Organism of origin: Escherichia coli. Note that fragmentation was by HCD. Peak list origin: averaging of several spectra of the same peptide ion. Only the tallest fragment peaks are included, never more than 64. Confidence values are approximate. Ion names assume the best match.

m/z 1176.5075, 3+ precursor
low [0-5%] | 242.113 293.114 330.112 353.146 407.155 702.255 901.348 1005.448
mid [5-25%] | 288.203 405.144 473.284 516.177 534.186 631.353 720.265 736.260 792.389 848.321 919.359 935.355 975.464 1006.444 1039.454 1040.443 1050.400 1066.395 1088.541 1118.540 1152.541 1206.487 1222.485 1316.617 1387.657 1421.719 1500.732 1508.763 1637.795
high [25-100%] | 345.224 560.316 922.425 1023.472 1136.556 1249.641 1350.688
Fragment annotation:
y2 +LR: 288.203
y3 +G: 345.224
y4 +Q: 473.284
y5 +S: 560.316
y6 +A: 631.353
y8 +MC[Carbamidomethyl]: 922.425
y9 +T: 1023.472
y10 +L: 1136.556
y11 +L: 1249.641
y12 +T: 1350.688
y13 +A: 1421.719
y14 +S: 1508.763
y15 +E: 1637.795
b4: 405.144
b5 +E: 534.186
b6 +W: 720.265
b7 +Q: 848.321
b8 +A: 919.359
b9 +M: 1050.400
b11 +GV: 1206.487
y9-NH3: 1006.444
y10-H2O: 1118.540
b5-H2O: 516.177
b6-H2O: 702.255
b8-H2O: 901.348
YE internal: 293.114
NYE internal: 407.155
Peptide matches:
1. GSMEEWQAMGVM[Oxidation]NYEMESATLLTMC[Carbamidomethyl]ASQGLR (40%)
2. GSMEEWQAMGVMNYEM[Oxidation]ESATLLTMC[Carbamidomethyl]ASQGLR (35%)
3. GSMEEWQAM[Oxidation]GVMNYEMESATLLTMC[Carbamidomethyl]ASQGLR (25%)
Organism: Escherichia coli